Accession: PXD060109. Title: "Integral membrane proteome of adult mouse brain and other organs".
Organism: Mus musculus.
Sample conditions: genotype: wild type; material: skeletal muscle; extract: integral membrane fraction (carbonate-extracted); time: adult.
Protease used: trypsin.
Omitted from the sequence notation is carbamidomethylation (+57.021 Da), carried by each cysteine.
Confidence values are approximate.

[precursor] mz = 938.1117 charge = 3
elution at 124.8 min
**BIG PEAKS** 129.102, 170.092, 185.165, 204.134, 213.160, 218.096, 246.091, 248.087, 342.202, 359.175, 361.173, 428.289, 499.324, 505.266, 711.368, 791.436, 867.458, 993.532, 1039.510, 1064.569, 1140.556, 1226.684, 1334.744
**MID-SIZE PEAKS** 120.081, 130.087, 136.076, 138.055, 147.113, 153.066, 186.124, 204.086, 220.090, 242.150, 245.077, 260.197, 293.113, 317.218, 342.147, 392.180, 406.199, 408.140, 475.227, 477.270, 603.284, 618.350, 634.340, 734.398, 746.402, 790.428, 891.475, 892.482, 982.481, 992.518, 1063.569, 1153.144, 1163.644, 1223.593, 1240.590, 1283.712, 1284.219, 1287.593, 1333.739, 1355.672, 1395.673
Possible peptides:
  IVEYLQSYDEITAM[+15.9949]TGDGVN[-17.0265]DAPALK | favoured
Observed mass: 2811.313 Da
Marked peaks: 129.102: y1-H2O | 130.087: y1-NH3 | 136.076: immonium Y | 147.113: y1 | 185.165: a2 | 213.160: b2 | 260.197: y2 | 342.202: b3 | 392.180: internal VEY | 406.199: internal EYL | 408.140: internal YDE | 428.289: y4 | 477.270: a4 | 499.324: y5 | 505.266: b4 | 618.350: b5 | 711.368: y7 | 746.402: b6 | 867.458: y9 | 982.481: y10 | 1039.510: y11 | 1140.556: y12 | 1223.593: y13-CH4SO | 1287.593: y13 | 1395.673: y15-CH4SO